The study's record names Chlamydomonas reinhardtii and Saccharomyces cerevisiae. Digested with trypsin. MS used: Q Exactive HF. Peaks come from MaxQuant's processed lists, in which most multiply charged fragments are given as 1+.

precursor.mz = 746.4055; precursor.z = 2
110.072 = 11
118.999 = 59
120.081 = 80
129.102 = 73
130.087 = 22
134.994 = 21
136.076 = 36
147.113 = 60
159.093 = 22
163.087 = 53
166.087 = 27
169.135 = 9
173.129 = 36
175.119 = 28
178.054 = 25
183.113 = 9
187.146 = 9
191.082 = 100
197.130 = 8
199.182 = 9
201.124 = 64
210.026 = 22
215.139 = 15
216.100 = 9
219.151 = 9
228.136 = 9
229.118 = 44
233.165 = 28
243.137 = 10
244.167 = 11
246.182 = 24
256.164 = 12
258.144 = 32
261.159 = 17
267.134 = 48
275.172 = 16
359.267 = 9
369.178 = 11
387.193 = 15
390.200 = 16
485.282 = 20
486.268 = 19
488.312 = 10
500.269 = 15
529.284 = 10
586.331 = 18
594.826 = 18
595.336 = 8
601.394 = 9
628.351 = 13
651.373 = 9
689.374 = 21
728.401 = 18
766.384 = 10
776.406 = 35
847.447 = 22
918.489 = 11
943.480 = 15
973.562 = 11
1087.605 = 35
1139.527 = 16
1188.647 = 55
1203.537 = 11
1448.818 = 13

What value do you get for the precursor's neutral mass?
The m/z less the proton mass (1.00728), all multiplied by 2, is 1490.796 Da.

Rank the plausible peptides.
(+43.01)-FLTNDEKLEIVK
Reliability: probable, 90%
Runners-up: none in contention

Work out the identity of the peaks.
m/z 120.081: Imm-F
m/z 129.102: y1-H2O
m/z 130.087: y1-NH3
m/z 147.113: y1
m/z 163.087: a1
m/z 191.082: b1
m/z 246.182: y2
m/z 359.267: y3
m/z 488.312: y4
m/z 594.826: y10++
m/z 601.394: y5
m/z 651.373: y11++
m/z 973.562: y8
m/z 1087.605: y9
m/z 1188.647: y10

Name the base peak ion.
The signal at m/z 191.082 is annotated b1: the first residue (F), charge 1+.

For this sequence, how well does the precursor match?
m/z calculated: 746.4063. Resulting error: -1.1 ppm.